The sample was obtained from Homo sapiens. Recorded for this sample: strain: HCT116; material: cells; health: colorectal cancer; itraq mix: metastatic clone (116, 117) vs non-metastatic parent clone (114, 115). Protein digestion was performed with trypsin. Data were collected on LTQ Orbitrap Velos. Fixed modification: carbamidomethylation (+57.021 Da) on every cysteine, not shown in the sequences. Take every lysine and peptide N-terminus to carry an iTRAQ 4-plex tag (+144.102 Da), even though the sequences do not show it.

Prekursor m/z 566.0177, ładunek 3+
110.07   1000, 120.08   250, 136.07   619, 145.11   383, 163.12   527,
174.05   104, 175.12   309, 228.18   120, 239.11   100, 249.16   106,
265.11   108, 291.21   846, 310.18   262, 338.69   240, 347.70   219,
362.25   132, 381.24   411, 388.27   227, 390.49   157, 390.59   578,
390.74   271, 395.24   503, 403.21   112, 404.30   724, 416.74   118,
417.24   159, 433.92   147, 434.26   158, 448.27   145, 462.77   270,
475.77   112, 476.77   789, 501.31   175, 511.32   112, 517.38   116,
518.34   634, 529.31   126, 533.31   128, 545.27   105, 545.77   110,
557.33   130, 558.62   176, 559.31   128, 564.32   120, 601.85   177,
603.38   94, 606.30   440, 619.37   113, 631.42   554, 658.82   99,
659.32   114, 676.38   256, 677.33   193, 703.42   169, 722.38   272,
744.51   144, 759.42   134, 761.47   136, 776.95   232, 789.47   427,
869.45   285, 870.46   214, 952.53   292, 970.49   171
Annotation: 291.21 y1; 404.30 y2; 518.34 y3; 631.42 y4; 744.51 y5; 619.37 b3; 310.18 b3(2+); 676.38 b4; 338.69 b4(2+); 789.47 b5; 395.24 b5(2+); 952.53 b6; 476.77 b6(2+); 533.31 b7(2+); 501.31 y3-17; 761.47 a5; 136.07 immonium Y; 145.11 tag ion
Call: KSDGIYIINLK
Estimated confidence: 0.99
Modified residues: only the fixed ones | Chemical formula: C70[13C]9H134N17[15N]3O20 | Calculated monoisotopic mass: 1695.0296 Da | Precursor mass error: +1.0 ppm | Matched intensity: 43% | Backbone bonds with an ion: 8 of 10 | Observed mass: 1695.031 Da